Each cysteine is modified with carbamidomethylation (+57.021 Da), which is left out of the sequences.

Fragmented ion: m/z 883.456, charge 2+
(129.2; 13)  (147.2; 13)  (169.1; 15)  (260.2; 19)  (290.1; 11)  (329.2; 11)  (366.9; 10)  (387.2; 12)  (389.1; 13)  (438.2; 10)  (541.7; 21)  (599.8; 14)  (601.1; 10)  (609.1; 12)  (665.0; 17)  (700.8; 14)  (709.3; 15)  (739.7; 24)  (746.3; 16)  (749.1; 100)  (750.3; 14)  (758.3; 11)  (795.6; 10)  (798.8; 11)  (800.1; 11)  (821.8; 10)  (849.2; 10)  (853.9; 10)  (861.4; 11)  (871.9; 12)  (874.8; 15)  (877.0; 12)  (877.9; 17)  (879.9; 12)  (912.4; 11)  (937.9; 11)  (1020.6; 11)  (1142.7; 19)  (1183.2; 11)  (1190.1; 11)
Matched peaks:
1142.7,y10
665.0,y11++ +W
749.1,y13++ +PA
438.2,b5
Peptide: GLVPAWSFSFGGEKQR (90%)
Modified residues: none | Calculated mass: 1764.8948 Da | Matched intensity: 24% | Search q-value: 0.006 | Measured neutral mass: 1764.897 Da

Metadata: Sample species: Methylorubrum extorquens PA1. Sample conditions: strain: PA1; material: bacterial cells; setting: in planta (Arabidopsis thaliana phyllosphere). The protein sample was treated with trypsin for digestion. Run on Orbitrap Fusion, fragmented with HCD. Expect fragment mass errors of up to 0.5 m/z.